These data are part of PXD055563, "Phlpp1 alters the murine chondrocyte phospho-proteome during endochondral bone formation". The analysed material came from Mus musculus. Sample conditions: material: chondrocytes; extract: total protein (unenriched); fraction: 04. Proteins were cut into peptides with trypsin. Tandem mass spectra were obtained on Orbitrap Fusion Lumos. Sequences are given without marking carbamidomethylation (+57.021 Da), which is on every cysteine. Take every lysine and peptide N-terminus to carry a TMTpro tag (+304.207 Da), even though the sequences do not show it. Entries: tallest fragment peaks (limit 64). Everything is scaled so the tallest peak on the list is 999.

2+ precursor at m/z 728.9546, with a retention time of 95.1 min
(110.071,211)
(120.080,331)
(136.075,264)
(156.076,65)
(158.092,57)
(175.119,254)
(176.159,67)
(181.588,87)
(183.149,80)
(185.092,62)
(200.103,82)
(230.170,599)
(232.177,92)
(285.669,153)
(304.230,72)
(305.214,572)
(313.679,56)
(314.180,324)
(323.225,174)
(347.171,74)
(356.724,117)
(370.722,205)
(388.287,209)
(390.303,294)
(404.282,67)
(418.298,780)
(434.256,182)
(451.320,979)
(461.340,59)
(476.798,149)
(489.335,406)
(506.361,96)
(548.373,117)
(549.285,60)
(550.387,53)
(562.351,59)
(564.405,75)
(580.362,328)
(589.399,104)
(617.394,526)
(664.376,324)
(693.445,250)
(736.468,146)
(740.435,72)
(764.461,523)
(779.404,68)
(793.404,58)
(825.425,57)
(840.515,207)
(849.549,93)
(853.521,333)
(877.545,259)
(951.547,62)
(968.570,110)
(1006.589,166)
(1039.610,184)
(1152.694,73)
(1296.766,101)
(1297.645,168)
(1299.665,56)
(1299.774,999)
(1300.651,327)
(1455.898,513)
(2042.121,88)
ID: LAQFIEK
Conf.: 99%
Not ruled out: none close
Modifications: only the fixed ones | Molecular formula: C56[13C]14H115N11[15N]4O17 | Calculated mass: 1455.8946 Da | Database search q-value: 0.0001 | Protein match: Pterin-4-alpha-carbinolamine dehydratase 2 (Pcbd2, Q9CZL5) | Protein positions: 125-131 | Protein's organism: Mus musculus | Observed mass: 1455.895 Da | Order not fixed by the main ion series: none
Ion assignments: 120.080 = imm(F); 200.103 = int(AQ); 305.214 = whole tag; 347.171 = int(AQF); 390.303 = a1; 418.298 = b1; 451.320 = y1; 461.340 = a2; 489.335 = b2; 562.351 = y2-H2O; 580.362 = y2; 589.399 = a3; 617.394 = b3; 693.445 = y3; 736.468 = a4; 764.461 = b4; 840.515 = y4; 849.549 = a5; 877.545 = b5; 951.547 = y5-NH3; 968.570 = y5; 1006.589 = b6; 1039.610 = y6